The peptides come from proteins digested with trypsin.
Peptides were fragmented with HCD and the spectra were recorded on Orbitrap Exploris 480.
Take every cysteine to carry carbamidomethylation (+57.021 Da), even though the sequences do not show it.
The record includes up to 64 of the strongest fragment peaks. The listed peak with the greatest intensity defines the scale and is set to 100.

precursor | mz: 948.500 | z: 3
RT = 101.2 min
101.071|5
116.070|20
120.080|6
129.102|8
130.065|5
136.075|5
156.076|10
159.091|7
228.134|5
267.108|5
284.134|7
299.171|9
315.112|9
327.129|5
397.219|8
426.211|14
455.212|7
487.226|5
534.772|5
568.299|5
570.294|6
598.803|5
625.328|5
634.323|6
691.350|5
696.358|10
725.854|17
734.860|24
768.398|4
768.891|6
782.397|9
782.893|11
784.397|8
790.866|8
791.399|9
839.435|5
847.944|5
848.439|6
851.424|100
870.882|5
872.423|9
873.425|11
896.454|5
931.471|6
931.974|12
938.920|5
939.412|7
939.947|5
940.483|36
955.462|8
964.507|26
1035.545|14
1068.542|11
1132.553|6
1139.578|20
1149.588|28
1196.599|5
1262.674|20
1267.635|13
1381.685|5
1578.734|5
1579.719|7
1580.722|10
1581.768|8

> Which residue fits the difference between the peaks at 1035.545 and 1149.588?
The gap is 114.043, which matches asparagine (N), residue mass 114.043.

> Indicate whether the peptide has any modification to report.
None.

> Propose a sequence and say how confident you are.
{"TNDRPSIGNLAGANSLLNALPEEVIQH": "highly likely"}

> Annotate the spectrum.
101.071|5 Q immonium
116.070|20 unassigned
120.080|6 unassigned
129.102|8 unassigned
130.065|5 unassigned
136.075|5 unassigned
156.076|10 y1
159.091|7 unassigned
228.134|5 internal NL
267.108|5 y2-NH3
284.134|7 y2
299.171|9 internal NLA
315.112|9 unassigned
327.129|5 unassigned
397.219|8 y3
426.211|14 y7++
455.212|7 internal PEEV
487.226|5 b4
534.772|5 b10++
568.299|5 internal PEEVI
570.294|6 b11++
598.803|5 b12++
625.328|5 y5
634.323|6 b13++
691.350|5 b14++
696.358|10 internal PEEVIQ
725.854|17 b15-H2O++
734.860|24 b15++
768.398|4 unassigned
768.891|6 unassigned
782.397|9 b16-H2O++
782.893|11 b16-NH3++
784.397|8 b7
790.866|8 unassigned
791.399|9 b16++
839.435|5 b17-NH3++
847.944|5 b17++
848.439|6 b17++ iso1
851.424|100 y7
870.882|5 unassigned
872.423|9 unassigned
873.425|11 unassigned
896.454|5 b18-NH3++
931.471|6 b19-H2O++
931.974|12 b19-NH3++
938.920|5 unassigned
939.412|7 unassigned
939.947|5 unassigned
940.483|36 b19++
955.462|8 b9
964.507|26 y8
1035.545|14 y9
1068.542|11 b10
1132.553|6 y10-NH3
1139.578|20 b11
1149.588|28 y10
1196.599|5 b12
1262.674|20 y11
1267.635|13 b13
1381.685|5 b14
1578.734|5 unassigned
1579.719|7 unassigned
1580.722|10 unassigned
1581.768|8 unassigned

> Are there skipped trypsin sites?
None.

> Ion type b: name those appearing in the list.
b4, b7, b9, b10, b11, b12, b13, b14, b15, b16, b17 and b19.